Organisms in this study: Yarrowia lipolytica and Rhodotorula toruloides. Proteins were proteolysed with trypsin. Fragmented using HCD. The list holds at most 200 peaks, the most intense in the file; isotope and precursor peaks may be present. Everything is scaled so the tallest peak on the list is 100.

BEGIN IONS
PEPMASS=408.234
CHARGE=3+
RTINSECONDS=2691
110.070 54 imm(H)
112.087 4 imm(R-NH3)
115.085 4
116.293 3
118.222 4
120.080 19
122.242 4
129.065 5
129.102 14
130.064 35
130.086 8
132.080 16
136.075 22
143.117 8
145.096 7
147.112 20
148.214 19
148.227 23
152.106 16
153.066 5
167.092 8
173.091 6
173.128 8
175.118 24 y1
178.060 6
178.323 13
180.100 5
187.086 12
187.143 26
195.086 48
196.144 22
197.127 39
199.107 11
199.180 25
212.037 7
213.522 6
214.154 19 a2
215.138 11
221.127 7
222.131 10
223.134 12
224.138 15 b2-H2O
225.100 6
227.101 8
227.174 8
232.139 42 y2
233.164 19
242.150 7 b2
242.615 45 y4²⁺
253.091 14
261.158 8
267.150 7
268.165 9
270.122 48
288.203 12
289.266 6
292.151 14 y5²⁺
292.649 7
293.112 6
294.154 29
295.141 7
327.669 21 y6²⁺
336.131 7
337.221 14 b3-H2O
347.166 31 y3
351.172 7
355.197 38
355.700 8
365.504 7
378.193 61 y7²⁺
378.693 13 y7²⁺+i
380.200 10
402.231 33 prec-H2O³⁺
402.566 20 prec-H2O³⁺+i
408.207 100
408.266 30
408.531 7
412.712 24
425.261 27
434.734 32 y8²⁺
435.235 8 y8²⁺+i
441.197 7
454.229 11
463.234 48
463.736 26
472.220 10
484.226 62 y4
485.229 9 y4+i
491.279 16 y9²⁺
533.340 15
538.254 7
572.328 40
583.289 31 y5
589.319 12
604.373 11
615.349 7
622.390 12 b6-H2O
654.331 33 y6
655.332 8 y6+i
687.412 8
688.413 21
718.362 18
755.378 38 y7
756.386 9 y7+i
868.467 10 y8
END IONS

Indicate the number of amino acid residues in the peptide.
Residues: 11.

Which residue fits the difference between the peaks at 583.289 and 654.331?
Difference 71.042, in line with alanine (A) (residue mass 71.037).

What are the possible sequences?
QLLLTAVHDGR
Reliability: 99%
Other contenders: none

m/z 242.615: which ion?
Assignment for m/z 242.615: y4²⁺, i.e. the last 4 residues (HDGR), charge 2+.

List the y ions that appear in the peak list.
y1, y2, y3, y4, y5, y6, y7, y8 and y9.

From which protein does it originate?
Pyrimidine-specific carbamoyl phosphate synthase-aspartate carbamoyl transferase (Rt10032_c01g0469, A0A511K7X6, Rhodotorula toruloides), residues 1802 to 1812 (shared; other genes: 3).